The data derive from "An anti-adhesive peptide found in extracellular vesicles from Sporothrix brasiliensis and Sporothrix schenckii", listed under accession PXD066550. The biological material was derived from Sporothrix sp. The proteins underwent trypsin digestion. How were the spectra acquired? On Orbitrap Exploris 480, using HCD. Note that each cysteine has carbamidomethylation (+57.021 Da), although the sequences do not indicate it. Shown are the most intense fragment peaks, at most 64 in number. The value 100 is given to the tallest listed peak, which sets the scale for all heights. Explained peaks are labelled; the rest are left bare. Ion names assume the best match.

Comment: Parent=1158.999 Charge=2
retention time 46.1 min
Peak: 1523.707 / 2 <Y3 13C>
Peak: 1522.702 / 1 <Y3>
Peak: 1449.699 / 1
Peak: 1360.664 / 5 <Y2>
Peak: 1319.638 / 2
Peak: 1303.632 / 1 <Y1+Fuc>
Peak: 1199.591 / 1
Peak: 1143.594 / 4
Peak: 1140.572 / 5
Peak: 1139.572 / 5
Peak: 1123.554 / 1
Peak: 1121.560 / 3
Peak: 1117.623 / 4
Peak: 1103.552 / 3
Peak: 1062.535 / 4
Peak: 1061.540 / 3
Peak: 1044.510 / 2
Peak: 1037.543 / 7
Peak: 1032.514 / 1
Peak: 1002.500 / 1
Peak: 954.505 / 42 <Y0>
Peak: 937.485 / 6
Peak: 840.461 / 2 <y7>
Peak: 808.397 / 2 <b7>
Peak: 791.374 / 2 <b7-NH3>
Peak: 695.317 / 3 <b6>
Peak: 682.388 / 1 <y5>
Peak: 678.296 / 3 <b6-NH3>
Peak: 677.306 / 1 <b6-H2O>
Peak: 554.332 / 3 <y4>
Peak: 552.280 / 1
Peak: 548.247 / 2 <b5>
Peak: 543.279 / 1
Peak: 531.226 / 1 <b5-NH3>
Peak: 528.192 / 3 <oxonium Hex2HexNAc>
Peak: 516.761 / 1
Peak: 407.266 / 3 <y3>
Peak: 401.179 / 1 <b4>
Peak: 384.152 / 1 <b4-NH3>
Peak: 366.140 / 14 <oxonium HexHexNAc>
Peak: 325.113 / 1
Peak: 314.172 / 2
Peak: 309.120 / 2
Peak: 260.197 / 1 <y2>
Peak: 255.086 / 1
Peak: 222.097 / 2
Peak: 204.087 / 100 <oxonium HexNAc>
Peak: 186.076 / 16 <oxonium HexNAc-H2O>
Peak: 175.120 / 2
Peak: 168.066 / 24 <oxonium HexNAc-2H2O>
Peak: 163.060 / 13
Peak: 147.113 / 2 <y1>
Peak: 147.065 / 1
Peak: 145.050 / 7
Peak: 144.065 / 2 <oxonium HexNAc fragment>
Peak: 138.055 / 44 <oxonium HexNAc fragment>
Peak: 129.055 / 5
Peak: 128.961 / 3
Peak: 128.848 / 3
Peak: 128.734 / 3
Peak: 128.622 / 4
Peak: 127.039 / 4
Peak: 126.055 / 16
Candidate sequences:
1. N[+1362.4808]GTQFFIK (90%)
PTMs: an N-glycan of composition HexNAc2Hex5Fuc1 on N1; Theoretical neutral mass: 2315.9778 Da; Intensity explained: 69%; Neutral mass: 2315.983 Da